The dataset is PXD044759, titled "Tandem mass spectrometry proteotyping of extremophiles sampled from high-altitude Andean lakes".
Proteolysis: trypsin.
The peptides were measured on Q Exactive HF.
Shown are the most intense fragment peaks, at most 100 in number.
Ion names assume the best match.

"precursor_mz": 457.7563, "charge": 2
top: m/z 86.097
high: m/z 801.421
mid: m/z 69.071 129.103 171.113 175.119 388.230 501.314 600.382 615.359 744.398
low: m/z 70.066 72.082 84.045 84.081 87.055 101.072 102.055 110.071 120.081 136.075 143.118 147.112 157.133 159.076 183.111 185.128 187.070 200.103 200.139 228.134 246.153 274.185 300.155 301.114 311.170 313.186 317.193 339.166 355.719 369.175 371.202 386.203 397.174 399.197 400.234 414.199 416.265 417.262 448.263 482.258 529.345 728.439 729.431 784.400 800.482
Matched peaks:
ion	m/z
y_1	175.119
y_2	274.185
y_3	388.230
y_4	501.314
y_5	615.359
y_6	744.398
y_7	801.421
b_2	171.113
b_3	300.155
b_4	414.199
y_3-NH3	371.202
y_7-NH3	784.400
b_4-NH3	397.174
a_2	143.118
a_4	386.203
internal-GE-CO	159.076
internal-GE	187.070
internal-NI-CO	200.139
internal-NI	228.134
internal-GEN	301.114
imm V	72.082
imm E-H2O	84.045
imm L/I	86.097
imm N	87.055
imm E	102.055
Putative peptide: IGENINVR - 99%
Formula: C38H67N13O13
Calculated mass: 913.4981 Da
Error: -0.1 ppm
Explained intensity: 74%
Order not shown by the fragments: none